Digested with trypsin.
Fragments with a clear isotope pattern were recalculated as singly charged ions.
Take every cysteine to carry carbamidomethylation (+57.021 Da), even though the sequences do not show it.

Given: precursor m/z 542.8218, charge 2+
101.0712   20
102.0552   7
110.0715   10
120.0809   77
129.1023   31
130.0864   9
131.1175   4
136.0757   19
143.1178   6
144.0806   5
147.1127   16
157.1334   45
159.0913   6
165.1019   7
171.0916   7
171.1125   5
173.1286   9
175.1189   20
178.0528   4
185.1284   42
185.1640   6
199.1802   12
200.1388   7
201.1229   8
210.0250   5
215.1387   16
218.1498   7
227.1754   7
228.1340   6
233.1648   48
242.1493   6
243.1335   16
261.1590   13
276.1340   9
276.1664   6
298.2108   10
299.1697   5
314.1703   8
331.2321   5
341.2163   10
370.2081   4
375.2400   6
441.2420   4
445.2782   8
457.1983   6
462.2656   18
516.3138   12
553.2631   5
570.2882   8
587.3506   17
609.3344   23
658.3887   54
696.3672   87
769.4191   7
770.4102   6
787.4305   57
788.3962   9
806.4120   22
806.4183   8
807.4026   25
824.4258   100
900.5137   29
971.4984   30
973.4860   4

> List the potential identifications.
ALIEAAANIAK, 0.99

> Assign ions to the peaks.
immonium E 102.0552; y1-H2O+ 129.1023; y1-NH3+ 130.0864; y1+ 147.1127; a2+ 157.1334; b2+ 185.1284; y2-H2O+ 200.1388; y2-NH3+ 201.1229; y2+ 218.1498; b3+ 298.2108; internal-ANI 299.1697; internal-IEA 314.1703; y3+ 331.2321; internal-AANI 370.2081; y4+ 445.2782; y5+ 516.3138; y6+ 587.3506; y7+ 658.3887; y8-H2O+ 769.4191; y8-NH3+ 770.4102; y8+ 787.4305; y9+ 900.5137

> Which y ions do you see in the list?
y1, y2, y3, y4, y5, y6, y7, y8 and y9.

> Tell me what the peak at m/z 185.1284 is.
What appears at m/z 185.1284 is b2+, namely the first 2 residues (AL), charge 1+.

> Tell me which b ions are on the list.
b2 and b3.

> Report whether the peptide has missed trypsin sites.
No missed cleavages.